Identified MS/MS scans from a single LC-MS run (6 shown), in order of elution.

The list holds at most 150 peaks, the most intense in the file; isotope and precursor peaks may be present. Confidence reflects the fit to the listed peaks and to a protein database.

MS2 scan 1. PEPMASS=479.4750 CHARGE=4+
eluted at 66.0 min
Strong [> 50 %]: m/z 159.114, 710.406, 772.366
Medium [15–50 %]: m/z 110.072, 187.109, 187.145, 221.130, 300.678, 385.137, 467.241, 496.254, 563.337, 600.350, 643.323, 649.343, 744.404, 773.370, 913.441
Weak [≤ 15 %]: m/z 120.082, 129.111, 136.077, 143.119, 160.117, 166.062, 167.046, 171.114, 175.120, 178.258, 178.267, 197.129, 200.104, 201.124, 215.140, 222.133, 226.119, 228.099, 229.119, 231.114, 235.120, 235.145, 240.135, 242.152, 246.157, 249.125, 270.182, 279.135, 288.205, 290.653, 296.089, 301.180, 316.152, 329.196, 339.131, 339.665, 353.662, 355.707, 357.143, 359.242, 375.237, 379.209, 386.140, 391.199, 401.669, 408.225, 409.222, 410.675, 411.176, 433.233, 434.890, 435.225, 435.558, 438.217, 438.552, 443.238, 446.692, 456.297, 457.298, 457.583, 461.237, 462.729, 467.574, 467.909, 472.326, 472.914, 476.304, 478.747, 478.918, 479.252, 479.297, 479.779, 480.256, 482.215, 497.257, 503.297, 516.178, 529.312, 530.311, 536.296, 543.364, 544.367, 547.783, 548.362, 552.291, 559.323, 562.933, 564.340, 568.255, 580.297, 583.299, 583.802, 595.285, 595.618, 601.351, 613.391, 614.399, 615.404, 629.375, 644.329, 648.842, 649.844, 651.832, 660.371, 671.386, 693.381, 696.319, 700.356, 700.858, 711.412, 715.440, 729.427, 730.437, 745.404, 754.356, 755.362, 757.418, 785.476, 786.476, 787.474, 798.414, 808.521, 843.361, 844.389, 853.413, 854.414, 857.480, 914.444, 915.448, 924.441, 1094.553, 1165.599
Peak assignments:
- y1, 175.120
- y3, 329.196
- y4, 443.238
- y5, 580.297
- y5²⁺, 290.653
- y6, 693.381
- y7, 853.413
- y8²⁺, 462.729
- y10, 1094.553
- y10²⁺, 547.783
- y11, 1165.599
- y11²⁺, 583.299
- y12²⁺, 651.832
- y12³⁺, 434.890
- y13²⁺, 700.356
- y13³⁺, 467.241
- y16³⁺, 562.933
- y17³⁺, 595.285
- b5, 516.178
- y12-NH3²⁺, 643.323
- immonium H, 110.072
- y12³⁺ isotope, 435.225
- y12³⁺ 2nd isotope, 435.558
- y13³⁺ isotope, 467.574
- y13³⁺ 2nd isotope, 467.909
- y11²⁺ isotope, 583.802
- y17³⁺ isotope, 595.618
- y13²⁺ isotope, 700.858
- y7 isotope, 854.414
Top candidate: MPN(+0.98)GDPHAAVAC(+57.02)LHNGPR
Estimated probability: 0.95
Mods: deamidation on N3 and carbamidomethylation on C12
Calculated mass: 1913.8625 Da
Bond coverage: 13 of 17
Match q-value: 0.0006
Order not fixed by the main ion series: N3-D5, A9-V10, G16-P17

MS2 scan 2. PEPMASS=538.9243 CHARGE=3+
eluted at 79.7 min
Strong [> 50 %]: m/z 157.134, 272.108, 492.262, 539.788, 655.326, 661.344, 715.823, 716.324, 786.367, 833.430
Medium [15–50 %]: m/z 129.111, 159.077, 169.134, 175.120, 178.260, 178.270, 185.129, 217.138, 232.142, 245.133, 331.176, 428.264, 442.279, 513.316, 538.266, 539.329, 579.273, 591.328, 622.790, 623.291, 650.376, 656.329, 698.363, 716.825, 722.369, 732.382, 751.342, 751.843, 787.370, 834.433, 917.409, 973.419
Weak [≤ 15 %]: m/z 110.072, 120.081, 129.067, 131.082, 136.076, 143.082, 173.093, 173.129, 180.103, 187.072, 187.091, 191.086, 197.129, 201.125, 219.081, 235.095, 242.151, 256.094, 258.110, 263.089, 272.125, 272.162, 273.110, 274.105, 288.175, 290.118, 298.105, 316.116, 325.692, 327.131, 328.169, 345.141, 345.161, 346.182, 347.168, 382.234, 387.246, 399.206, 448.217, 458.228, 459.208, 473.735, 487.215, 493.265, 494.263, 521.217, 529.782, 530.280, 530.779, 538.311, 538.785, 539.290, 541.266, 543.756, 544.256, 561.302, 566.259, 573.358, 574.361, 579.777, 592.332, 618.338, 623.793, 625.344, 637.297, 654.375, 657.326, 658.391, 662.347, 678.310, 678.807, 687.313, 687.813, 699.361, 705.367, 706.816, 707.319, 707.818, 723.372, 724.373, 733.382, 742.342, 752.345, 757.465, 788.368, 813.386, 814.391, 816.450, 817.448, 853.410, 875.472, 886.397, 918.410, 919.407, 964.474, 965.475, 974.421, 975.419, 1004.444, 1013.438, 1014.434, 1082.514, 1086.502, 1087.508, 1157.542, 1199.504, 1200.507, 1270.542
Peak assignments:
- y1, 175.120
- y2, 232.142
- y3, 347.168
- y4, 448.217
- y5, 561.302
- y6, 698.363
- y7, 813.386
- y8, 973.419
- y8²⁺, 487.215
- y9, 1086.502
- y9²⁺, 543.756
- y10, 1157.542
- y10²⁺, 579.273
- y11²⁺, 622.790
- y12²⁺, 687.313
- y13²⁺, 715.823
- y14²⁺, 751.342
- b2, 185.129
- b3, 242.151
- b5, 458.228
- b9, 917.409
- y12-H2O²⁺, 678.310
- y13-H2O²⁺, 706.816
- y14-H2O²⁺, 742.342
- a2, 157.134
- int. GES-H2O, 256.094
- int. AGE, 258.110
- int. SAL, 272.162
- int. GES, 274.105
- int. AGES, 345.141
- int. ALC(+57.02), 345.161
- immonium H, 110.072
- y9²⁺ isotope, 544.256
- y10²⁺ isotope, 579.777
- y11²⁺ isotope, 623.291
- y11²⁺ 2nd isotope, 623.793
- y12-H2O²⁺ isotope, 678.807
- y12²⁺ isotope, 687.813
- y6 isotope, 699.361
- y13-H2O²⁺ isotope, 707.319
- y13-H2O²⁺ 2nd isotope, 707.818
- y13²⁺ isotope, 716.324
- y13²⁺ 2nd isotope, 716.825
- y14²⁺ isotope, 751.843
- y14²⁺ 2nd isotope, 752.345
- y7 isotope, 814.391
- b9 isotope, 918.410
- b9 2nd isotope, 919.407
- y8 isotope, 974.421
- y8 2nd isotope, 975.419
- y9 isotope, 1087.508
Top candidate: LAGESALC(+57.02)DHLTN(+0.98)GR
Estimated probability: 0.99
Mods: carbamidomethylation on C8 and deamidation on N13
Calculated mass: 1613.7468 Da
Bond coverage: 14 of 14
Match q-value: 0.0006
Order not fixed by the main ion series: none

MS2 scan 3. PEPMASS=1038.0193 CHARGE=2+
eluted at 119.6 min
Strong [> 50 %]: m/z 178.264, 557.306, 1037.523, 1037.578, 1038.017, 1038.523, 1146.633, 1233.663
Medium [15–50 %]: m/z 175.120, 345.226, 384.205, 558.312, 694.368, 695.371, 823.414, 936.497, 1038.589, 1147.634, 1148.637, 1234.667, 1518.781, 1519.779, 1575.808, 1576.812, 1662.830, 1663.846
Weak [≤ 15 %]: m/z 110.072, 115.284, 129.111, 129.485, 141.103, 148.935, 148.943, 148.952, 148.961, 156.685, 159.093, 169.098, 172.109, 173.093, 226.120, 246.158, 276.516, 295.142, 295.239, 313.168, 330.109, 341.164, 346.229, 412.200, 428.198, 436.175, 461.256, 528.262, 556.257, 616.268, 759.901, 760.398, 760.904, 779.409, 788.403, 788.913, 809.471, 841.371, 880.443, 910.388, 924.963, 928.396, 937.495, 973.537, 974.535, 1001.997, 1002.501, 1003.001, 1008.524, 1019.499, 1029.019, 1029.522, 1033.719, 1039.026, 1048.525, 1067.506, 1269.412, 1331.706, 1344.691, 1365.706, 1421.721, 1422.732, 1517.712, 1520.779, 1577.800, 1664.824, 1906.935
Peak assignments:
- y1, 175.120
- y2, 246.158
- y3, 345.226
- y5, 557.306
- y6, 694.368
- y7, 823.414
- y8, 936.497
- y10, 1146.633
- y11, 1233.663
- y13, 1421.721
- y14, 1518.781
- y14²⁺, 759.901
- y15, 1575.808
- y15²⁺, 788.403
- y16, 1662.830
- y17²⁺, 924.963
- y19²⁺, 1001.997
- b2, 169.098
- b3, 226.120
- b4, 412.200
- b6, 556.257
- b9, 841.371
- b10, 928.396
- b15, 1517.712
- y15-H2O²⁺, 779.409
- b10-H2O, 910.388
- a2, 141.103
- a4, 384.205
- a6, 528.262
- precursor-NH3²⁺, 1029.019
- precursor²⁺, 1037.523
- int. PGW, 341.164
- int. PGWS, 428.198
- immonium H, 110.072
- immonium W, 159.093
- y3 isotope, 346.229
- y5 isotope, 558.312
- y6 isotope, 695.371
- y14²⁺ isotope, 760.398
- y14²⁺ 2nd isotope, 760.904
- y8 isotope, 937.495
- y19²⁺ isotope, 1002.501
- y19²⁺ 2nd isotope, 1003.001
- precursor-NH3²⁺ isotope, 1029.522
- precursor²⁺ isotope, 1038.017
- precursor²⁺ 2nd isotope, 1038.523
- precursor²⁺ 3rd isotope, 1039.026
- y10 isotope, 1147.634
- y10 2nd isotope, 1148.637
- y11 isotope, 1234.667
- y13 isotope, 1422.732
- y14 isotope, 1519.779
- y14 2nd isotope, 1520.779
- y15 isotope, 1576.812
- y16 isotope, 1663.846
Top candidate: APGWSGPGMSPIIEHPDVAR via the M+1 peak
Estimated probability: 0.99
Mods: none
Calculated mass: 2073.0102 Da
Bond coverage: 16 of 19
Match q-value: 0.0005
Order not fixed by the main ion series: G8-M9, P11-I12, P16-D17

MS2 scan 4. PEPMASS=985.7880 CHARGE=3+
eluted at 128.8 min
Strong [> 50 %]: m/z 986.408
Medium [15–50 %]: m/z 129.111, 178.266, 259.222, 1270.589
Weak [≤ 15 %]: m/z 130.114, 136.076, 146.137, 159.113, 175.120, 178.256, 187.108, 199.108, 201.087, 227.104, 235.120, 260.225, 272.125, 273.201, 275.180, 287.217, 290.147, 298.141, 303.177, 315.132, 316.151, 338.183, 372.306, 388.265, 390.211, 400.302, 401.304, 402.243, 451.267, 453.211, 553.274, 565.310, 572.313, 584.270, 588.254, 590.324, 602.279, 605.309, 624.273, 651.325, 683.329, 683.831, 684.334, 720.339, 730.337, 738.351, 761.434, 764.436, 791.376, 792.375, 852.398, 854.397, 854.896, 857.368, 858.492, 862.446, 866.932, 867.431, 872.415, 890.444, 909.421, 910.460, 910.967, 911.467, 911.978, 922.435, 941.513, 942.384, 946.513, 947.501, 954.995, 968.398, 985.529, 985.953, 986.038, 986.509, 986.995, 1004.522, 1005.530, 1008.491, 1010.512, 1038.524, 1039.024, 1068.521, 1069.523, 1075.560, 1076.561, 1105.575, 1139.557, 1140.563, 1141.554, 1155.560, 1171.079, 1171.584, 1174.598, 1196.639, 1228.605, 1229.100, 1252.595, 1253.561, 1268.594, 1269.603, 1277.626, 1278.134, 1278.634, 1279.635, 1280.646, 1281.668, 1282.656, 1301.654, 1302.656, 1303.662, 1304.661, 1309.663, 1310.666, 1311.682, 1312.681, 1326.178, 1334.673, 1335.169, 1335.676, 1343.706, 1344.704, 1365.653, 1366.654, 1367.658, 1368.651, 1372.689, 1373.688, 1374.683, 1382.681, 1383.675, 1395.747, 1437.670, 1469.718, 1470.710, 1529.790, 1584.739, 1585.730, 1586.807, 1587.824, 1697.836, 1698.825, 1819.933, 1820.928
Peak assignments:
- y1, 175.120
- y2, 338.183
- y3, 451.267
- y4, 565.310
- y9, 1068.521
- y10, 1139.557
- y11, 1268.594
- y12, 1365.653
- y12²⁺, 683.329
- b2, 187.108
- b3, 316.151
- b6, 602.279
- b7, 730.337
- y6-CH4SO, 761.434
- y8-CH4SO, 947.501
- y9-CH4SO, 1004.522
- y10-CH4SO, 1075.560
- y12-CH4SO, 1301.654
- y12-CH4SO²⁺, 651.325
- y13-CH4SO, 1372.689
- b3-H2O, 298.141
- b6-H2O, 584.270
- a2, 159.113
- immonium Y, 136.076
- y12²⁺ isotope, 683.831
- y12²⁺ 2nd isotope, 684.334
- y9-CH4SO isotope, 1005.530
- y9 isotope, 1069.523
- y10-CH4SO isotope, 1076.561
- y10 isotope, 1140.563
- y11 isotope, 1269.603
- y12-CH4SO isotope, 1302.656
- y12-CH4SO 2nd isotope, 1303.662
- y12-CH4SO 3rd isotope, 1304.661
- y12 isotope, 1366.654
- y12 2nd isotope, 1367.658
- y12 3rd isotope, 1368.651
- y13-CH4SO isotope, 1373.688
- y13-CH4SO 2nd isotope, 1374.683
Top candidate: SVESQAQMQDAAAEAAPEAGGEM(+15.99)LNIYR via the M+2 peak
Estimated probability: 0.90
Mods: oxidation on M23
Calculated mass: 2952.3230 Da
Bond coverage: 12 of 27
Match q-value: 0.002
Order not fixed by the main ion series: S1-V2, S4-A6, M8-A16, G20-L24

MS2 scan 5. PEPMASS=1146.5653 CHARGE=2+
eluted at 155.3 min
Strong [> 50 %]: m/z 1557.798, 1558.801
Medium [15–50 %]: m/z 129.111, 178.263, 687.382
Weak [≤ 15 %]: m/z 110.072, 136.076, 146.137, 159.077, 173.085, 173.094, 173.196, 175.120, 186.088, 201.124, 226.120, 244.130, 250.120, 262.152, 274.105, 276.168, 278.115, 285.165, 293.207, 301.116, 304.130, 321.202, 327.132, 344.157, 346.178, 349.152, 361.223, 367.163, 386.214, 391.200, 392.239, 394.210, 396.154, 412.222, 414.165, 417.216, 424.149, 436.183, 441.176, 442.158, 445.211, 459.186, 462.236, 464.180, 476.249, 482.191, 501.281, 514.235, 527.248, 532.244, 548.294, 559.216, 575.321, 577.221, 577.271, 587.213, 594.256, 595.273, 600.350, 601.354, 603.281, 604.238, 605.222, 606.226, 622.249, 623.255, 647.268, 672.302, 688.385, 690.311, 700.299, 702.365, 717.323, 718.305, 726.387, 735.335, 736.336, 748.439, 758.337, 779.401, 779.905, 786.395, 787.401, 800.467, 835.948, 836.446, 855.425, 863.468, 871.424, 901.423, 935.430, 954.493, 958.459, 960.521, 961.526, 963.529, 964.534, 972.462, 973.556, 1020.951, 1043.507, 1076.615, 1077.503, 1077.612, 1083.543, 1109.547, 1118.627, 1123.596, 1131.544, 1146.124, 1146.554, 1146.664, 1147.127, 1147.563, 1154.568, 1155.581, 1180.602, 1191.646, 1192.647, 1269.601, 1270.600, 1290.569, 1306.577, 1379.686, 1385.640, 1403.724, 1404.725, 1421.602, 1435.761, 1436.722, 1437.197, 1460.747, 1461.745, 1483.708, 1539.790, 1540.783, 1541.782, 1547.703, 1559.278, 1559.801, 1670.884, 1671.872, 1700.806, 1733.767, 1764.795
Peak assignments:
- y1, 175.120
- y5, 600.350
- y6, 687.382
- y7, 800.467
- y8, 963.529
- y9, 1076.615
- y10, 1191.646
- y12, 1403.724
- y12²⁺, 702.365
- y13, 1460.747
- y14, 1557.798
- y14²⁺, 779.401
- y15, 1670.884
- y15²⁺, 835.948
- b2, 159.077
- b3, 274.105
- b5, 459.186
- b6, 622.249
- b7, 735.335
- y14-H2O, 1539.790
- y14-NH3, 1540.783
- b4-H2O, 327.132
- b5-H2O, 441.176
- b5-NH3, 442.158
- b6-H2O, 604.238
- b6-NH3, 605.222
- b7-H2O, 717.323
- b7-NH3, 718.305
- a6, 594.256
- int. AN, 186.088
- int. IS, 201.124
- int. NY-CO, 250.120
- int. NY, 278.115
- int. N(+0.98)AN, 301.116
- int. ANY, 349.152
- int. PGPD, 367.163
- int. NYL, 391.200
- int. ANYL, 462.236
- int. N(+0.98)ANY, 464.180
- int. PGPDD, 482.191
- int. PGPDDI, 595.273
- immonium Y, 136.076
- y5 isotope, 601.354
- b6-NH3 isotope, 606.226
- b6 isotope, 623.255
- y6 isotope, 688.385
- b7 isotope, 736.336
- y14²⁺ isotope, 779.905
- y15²⁺ isotope, 836.446
- y8 isotope, 964.534
- y9 isotope, 1077.612
- y10 isotope, 1192.647
- y12 isotope, 1404.725
- y13 isotope, 1461.745
- y14-NH3 isotope, 1541.782
- y14 isotope, 1558.801
- y14 2nd isotope, 1559.801
Top candidate: SAN(+0.98)ANYLPGPDDIYISPSQIR
Estimated probability: 0.98
Mods: deamidation on N3
Calculated mass: 2291.1070 Da
Bond coverage: 14 of 20
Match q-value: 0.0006
Order not fixed by the main ion series: S1-A2, A4-N5, P10-D11, P17-I20

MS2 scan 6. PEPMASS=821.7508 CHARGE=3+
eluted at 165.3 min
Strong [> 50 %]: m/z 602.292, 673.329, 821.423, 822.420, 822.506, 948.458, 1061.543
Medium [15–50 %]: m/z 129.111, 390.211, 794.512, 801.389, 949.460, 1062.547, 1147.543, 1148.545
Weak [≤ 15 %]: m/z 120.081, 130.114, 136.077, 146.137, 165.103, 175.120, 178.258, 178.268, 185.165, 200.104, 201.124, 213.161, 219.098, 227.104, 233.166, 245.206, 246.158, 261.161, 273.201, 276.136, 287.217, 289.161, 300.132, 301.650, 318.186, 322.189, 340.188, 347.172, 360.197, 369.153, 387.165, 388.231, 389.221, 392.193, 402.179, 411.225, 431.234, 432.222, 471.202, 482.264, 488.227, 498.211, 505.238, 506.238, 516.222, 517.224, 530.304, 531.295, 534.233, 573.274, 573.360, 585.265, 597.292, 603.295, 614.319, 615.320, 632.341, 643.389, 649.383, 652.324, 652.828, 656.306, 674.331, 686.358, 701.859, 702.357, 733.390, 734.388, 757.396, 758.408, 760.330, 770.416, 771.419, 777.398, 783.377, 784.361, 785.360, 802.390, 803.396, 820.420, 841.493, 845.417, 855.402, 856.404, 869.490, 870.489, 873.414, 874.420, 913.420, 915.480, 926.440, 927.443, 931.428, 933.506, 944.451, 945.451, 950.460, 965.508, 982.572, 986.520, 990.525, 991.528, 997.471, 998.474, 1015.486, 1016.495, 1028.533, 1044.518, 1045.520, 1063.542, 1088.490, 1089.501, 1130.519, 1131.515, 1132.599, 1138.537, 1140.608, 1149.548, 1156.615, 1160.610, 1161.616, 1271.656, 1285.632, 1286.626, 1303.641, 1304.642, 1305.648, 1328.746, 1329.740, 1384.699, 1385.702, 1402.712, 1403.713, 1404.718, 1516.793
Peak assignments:
- y1, 175.120
- y2, 246.158
- y4, 432.222
- y5, 531.295
- y6, 632.341
- y7, 733.390
- y9, 933.506
- y10, 990.525
- y12, 1132.599
- b5, 573.274
- b6, 686.358
- b7, 757.396
- b10, 1088.490
- y16-NH3²⁺, 801.389
- y7 isotope, 734.388
- y10 isotope, 991.528
- b10 isotope, 1089.501
Top candidate: LADC(+57.02)LLASEDLEAAGLSTTVADAR via the M+1 peak
Estimated probability: 0.90
Mods: carbamidomethylation on C4
Calculated mass: 2461.2006 Da
Bond coverage: 13 of 23
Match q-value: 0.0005
Order not fixed by the main ion series: L1-L5, S8-D10, L11-E12, L16-S17, A21-D22

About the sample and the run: Biological source: Rhizobium etli CFN 42. For digestion, trypsin was used. Instrument: LTQ; fragmentation: HCD.